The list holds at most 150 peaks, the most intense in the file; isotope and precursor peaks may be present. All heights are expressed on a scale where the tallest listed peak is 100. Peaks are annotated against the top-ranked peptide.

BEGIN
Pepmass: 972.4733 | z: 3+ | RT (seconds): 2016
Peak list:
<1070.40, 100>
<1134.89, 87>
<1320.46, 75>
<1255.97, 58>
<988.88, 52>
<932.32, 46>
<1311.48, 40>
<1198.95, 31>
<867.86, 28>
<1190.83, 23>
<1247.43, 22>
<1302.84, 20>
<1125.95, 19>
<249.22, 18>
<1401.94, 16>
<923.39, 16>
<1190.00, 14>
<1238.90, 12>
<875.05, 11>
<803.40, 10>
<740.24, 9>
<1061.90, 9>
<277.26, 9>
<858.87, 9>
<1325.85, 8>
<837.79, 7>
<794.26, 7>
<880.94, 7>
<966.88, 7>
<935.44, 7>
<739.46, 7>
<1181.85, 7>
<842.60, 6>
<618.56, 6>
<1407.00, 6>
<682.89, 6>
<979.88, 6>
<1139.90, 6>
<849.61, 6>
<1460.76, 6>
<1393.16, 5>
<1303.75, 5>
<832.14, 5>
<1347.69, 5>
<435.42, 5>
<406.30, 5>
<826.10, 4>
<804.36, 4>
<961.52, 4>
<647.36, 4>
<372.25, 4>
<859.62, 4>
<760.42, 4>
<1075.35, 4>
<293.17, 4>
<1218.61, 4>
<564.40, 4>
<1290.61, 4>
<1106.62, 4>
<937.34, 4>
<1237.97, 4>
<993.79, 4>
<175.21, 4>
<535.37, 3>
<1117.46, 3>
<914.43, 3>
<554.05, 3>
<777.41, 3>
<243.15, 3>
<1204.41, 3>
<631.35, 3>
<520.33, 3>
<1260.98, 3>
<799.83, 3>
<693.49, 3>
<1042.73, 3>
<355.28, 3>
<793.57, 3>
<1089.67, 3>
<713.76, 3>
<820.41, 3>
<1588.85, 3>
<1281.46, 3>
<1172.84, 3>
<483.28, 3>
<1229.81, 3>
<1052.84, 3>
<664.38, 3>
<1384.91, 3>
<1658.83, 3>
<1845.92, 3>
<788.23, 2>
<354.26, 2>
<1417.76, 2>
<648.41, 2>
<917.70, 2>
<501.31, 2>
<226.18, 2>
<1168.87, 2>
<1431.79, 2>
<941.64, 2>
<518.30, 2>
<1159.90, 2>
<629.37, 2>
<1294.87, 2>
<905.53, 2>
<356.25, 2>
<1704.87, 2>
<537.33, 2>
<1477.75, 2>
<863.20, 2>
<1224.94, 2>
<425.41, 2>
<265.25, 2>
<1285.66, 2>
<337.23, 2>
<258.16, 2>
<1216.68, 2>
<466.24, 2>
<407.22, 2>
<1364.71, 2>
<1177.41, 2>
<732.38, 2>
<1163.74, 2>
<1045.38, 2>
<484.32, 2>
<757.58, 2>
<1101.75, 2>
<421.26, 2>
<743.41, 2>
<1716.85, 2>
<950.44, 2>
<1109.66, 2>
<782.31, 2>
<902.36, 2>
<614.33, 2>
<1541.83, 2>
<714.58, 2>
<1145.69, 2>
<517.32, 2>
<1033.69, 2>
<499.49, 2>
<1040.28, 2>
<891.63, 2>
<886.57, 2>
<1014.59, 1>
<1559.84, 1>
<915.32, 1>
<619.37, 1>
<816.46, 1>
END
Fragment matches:
175.21	y1 +R
435.42	y3 +IF
564.40	y4 +E
693.49	y5 +E
849.61	y6 +R
1106.62	y8 +QE
1477.75	y11 +LEE
739.46	y11(2+)
803.40	y12(2+) +K
867.86	y13(2+) +Q
932.32	y14(2+) +E
988.88	y15(2+) +I
1070.40	y16(2+) +Y
1134.89	y17(2+) +E
1198.95	y18(2+) +Q
1255.97	y19(2+) +N
1320.46	y20(2+) +E
1401.94	y21(2+) +Y
277.26	b2 +LY
406.30	b3 +E
520.33	b4 +N
777.41	b6 +QE
905.53	b14(2+)
1218.61	y9-17
1247.43	y19-17(2+)
631.35	b5-17
249.22	a2
858.87	y13-18(2+) or y13-17(2+)
1125.95	y17-18(2+) or y17-17(2+)
1190.00	y18-18(2+) or y18-17(2+)
1311.48	y20-18(2+) or y20-17(2+)
407.22	b3 M+1
Peptide call: LYENQEYIEQKLEEQEREEIFR
Est. probability: 0.99
Chemical formula: C128H195N33O45 | Calculated mass: 2914.3985 Da | Mass error: -0.1 ppm | Bond coverage: 17 of 21 | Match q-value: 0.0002 | Measured neutral mass: 2914.398 Da | Residues the ladder does not order: L12-E14, Q15-E16, I20-F21

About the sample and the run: Conditions of this sample: run type: fraction series; organism: Candidatus Nanohaloarchaeum antarcticus with Halorubrum lacusprofundi (enrichment co-culture); material: cells (whole cell protein extract); extract: SDS-PAGE gel slice, in-gel trypsin digest; fraction: gel slice below 52 kDa. Protease: trypsin. Note that the instrument was Orbitrap Fusion Lumos. Fragment m/z values are accurate only to about 0.5.